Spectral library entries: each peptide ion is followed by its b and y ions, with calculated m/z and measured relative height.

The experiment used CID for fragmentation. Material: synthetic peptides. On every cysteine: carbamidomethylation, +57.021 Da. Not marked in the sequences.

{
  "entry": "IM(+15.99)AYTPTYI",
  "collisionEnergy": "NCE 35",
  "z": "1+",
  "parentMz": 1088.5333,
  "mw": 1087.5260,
  "mz": [493.27,957.44,596.27,594.31,794.38,828.41,757.38,975.45,693.33,495.23,332.16],
  "intensity": [1000,764,281,270,157,135,101,90,56,34,11],
  "ion": ["y4","b8","b5","y5","b7","y7","y6","y8","b6","b4","b3"]
}

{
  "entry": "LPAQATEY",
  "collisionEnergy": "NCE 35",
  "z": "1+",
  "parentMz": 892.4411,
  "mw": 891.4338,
  "mz": [711.37,481.28,779.36,410.24,582.32,611.27,483.21,412.17,682.30,282.18],
  "intensity": [1000,330,250,220,180,130,70,60,40,20],
  "ion": ["b7","b5","y7","b4","b6","y5","y4","y3","y6","b3"]
}

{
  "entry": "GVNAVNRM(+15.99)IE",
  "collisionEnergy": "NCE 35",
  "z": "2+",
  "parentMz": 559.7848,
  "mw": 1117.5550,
  "mz": [486.26,678.32,481.74,858.43,429.72,971.51,777.39,441.25,261.14,342.18,848.43,424.72,408.18,711.39,271.14,962.47,531.27],
  "intensity": [1000,390,280,260,220,210,200,160,100,100,100,80,70,70,50,40,20],
  "ion": ["b9^2","y5","y8^2","b8","b8^2","b9","y6","b5","y2","b4","y7","y7^2","y3","b7","b3","y8","y9^2"]
}

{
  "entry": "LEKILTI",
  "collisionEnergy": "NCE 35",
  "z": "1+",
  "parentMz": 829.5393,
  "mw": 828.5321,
  "mz": [698.44,597.40,484.31,587.41,371.23,716.46,243.13],
  "intensity": [1000,890,670,160,130,50,10],
  "ion": ["b6","b5","b4","y5","b3","y6","b2"]
}